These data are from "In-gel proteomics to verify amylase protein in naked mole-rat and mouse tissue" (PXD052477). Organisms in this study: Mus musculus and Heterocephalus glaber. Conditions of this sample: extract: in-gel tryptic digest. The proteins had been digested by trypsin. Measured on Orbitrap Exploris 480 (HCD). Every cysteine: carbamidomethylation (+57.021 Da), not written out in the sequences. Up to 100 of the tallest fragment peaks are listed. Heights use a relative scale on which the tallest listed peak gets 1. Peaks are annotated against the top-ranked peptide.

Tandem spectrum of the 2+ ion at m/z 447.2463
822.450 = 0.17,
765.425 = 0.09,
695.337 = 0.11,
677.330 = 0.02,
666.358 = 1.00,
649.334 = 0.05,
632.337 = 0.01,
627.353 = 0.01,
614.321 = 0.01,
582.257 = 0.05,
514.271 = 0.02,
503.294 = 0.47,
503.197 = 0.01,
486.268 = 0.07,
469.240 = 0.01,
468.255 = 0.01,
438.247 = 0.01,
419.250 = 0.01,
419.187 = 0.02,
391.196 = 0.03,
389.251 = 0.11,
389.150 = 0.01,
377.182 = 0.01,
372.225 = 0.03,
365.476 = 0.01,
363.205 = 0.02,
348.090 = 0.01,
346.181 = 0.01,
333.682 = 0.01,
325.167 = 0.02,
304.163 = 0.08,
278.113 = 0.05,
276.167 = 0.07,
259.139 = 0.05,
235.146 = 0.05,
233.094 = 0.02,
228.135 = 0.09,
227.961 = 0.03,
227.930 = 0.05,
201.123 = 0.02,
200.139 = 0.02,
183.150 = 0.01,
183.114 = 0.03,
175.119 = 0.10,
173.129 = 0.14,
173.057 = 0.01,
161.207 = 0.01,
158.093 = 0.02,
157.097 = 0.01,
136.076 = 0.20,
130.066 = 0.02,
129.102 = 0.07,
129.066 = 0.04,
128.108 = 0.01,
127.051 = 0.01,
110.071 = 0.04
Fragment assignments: 175.119 y_1 | 276.167 y_2 | 389.251 y_3 | 503.294 y_4 | 666.358 y_5 | 333.682 y_5²⁺ | 765.425 y_6 | 822.450 y_7 | 129.066 b_2 | 228.135 b_3 | 391.196 b_4 | 158.093 y_1-NH3 | 259.139 y_2-NH3 | 372.225 y_3-NH3 | 486.268 y_4-NH3 | 649.334 y_5-NH3 | 325.167 y_5-NH3²⁺ | 200.139 a_3 | 363.205 a_4 | 129.102 internal-GV-CO | 157.097 internal-GV | 278.113 internal-YN | 377.182 internal-VYN | 136.076 imm Y
Peptide call: AGVYNLTR 99%
Mods: none | Formula: C39H64N12O12 | Matched intensity: 76% | Residues whose order the peaks leave open: none